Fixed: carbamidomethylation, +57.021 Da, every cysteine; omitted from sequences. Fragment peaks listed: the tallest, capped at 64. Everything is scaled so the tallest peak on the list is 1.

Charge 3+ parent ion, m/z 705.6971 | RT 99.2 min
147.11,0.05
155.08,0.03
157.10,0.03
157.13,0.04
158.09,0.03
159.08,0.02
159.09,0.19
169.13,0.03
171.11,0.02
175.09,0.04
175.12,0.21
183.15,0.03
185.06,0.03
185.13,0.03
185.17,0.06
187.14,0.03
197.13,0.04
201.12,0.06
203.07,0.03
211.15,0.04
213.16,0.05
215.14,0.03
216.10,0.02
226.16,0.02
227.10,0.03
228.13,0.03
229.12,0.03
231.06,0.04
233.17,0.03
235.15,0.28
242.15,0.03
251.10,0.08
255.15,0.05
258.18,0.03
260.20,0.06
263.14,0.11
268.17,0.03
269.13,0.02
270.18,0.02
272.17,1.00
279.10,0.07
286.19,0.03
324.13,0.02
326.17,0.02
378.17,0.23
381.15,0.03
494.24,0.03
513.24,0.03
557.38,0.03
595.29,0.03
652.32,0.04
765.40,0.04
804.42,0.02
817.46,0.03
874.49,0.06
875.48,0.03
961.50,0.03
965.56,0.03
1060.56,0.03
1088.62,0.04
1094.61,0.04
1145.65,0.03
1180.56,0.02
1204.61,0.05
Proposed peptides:
  YVDYVGSWGPLILGHADPR (almost certain)
Modifications: none | Elemental formula: C99H143N25O27 | Theoretical neutral mass: 2114.0585 Da | Share of listed intensity explained: 65% | Backbone bonds with an ion: 9 of 18 | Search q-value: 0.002 | Protein: Glutamate-1-semialdehyde 2,1-aminomutase (hemL, Q1Q3G1) | Position in protein: 81-99 | Species: Kuenenia stuttgartiensis
Peak identities: 175.12 is y1 | 272.17 is y2 | 595.29 is y5 | 652.32 is y6 | 765.40 is y7 | 1088.62 is y10 | 1145.65 is y11 | 263.14 is b2 | 378.17 is b3 | 158.09 is y1-NH3 | 255.15 is y2-NH3 | 235.15 is a2 | 155.08 is internal GP | 157.10 is internal VG | 171.11 is internal LG | 183.15 is internal PL-CO | 211.15 is internal PL | 251.10 is internal DY-CO | 268.17 is internal GPL | 279.10 is internal DY | 324.13 is internal HAD | 381.15 is internal GHAD | 159.09 is imm W

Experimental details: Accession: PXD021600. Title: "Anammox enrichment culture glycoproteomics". Species in the dataset: Candidatus Kuenenia stuttgartensis and Candidatus Brocadia sapporoensis. The sample: material: enrichment culture biomass. The protease used was trypsin. Measured on Q Exactive (HCD).